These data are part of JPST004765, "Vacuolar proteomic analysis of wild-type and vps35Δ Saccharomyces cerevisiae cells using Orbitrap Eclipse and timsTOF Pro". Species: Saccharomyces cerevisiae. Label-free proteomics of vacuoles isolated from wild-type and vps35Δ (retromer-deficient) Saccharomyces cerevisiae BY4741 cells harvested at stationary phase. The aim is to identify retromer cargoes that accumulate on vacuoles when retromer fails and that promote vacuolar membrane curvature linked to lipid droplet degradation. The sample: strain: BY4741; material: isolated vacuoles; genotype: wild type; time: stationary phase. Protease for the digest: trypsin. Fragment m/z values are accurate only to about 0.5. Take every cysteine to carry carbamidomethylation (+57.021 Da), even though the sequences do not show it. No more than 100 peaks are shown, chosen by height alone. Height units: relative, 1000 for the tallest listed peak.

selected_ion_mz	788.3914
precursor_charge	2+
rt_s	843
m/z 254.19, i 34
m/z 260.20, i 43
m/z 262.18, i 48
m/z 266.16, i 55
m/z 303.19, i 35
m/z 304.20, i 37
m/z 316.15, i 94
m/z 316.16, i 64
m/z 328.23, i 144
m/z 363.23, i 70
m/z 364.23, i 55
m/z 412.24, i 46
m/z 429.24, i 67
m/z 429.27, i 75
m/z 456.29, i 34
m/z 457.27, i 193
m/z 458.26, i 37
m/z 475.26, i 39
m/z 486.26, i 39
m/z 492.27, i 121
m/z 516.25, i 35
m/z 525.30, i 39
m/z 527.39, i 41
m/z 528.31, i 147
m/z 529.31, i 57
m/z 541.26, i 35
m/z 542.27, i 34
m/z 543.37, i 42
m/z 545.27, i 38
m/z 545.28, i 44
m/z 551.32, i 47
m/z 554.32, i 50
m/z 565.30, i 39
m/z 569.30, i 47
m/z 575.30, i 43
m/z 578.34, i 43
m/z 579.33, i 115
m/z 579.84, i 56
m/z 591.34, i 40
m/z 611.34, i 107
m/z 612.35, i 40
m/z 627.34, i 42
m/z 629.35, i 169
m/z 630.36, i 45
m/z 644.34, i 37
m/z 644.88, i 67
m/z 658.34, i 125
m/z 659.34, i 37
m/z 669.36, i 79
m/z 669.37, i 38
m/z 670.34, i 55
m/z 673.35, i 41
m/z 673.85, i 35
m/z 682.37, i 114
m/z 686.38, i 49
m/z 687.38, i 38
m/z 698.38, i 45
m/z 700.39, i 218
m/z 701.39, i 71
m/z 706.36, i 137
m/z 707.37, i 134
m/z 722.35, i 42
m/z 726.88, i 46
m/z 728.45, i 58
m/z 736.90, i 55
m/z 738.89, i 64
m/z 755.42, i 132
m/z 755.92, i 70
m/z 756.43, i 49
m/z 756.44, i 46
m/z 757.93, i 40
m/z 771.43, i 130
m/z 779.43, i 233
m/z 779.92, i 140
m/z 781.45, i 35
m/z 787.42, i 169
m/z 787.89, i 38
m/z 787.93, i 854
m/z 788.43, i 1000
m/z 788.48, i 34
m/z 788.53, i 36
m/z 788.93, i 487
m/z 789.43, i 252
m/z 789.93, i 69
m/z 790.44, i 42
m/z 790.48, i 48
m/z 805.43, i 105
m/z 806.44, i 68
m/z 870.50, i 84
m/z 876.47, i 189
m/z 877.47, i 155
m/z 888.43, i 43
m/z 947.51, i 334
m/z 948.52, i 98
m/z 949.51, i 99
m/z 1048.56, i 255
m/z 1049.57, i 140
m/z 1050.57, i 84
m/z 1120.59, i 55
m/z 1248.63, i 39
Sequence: VLDEATAAVDVETDK
Probability correct: 0.99
Molecular formula: C66H110N16O28 | Mass error: +0.4 ppm | Backbone bonds with an ion: 12 of 14 | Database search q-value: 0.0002 | Measured neutral mass: 1574.768 Da | Residues whose order the peaks leave open: L2-D3, D14-K15
Peaks accounted for: 262.18 y2, 328.23 b3, 363.23 y3, 429.27 a4, 457.27 b4, 458.26 b4 13C, 475.26 y4-NH3, 492.27 y4, 528.31 b5, 529.31 b5 13C, 591.34 y5, 611.34 b6-H2O, 629.35 b6, 630.36 b6 13C, 682.37 b7-H2O or y13++, 700.39 b7, 701.39 b7 13C, 706.36 y6, 738.89 y14++, 771.43 b8, 779.43 parent-H2O++, 805.43 y7, 806.44 y7 13C, 870.50 b9, 876.47 y8, 947.51 y9, 948.52 y9 13C, 1048.56 y10, 1049.57 y10 13C, 1248.63 y12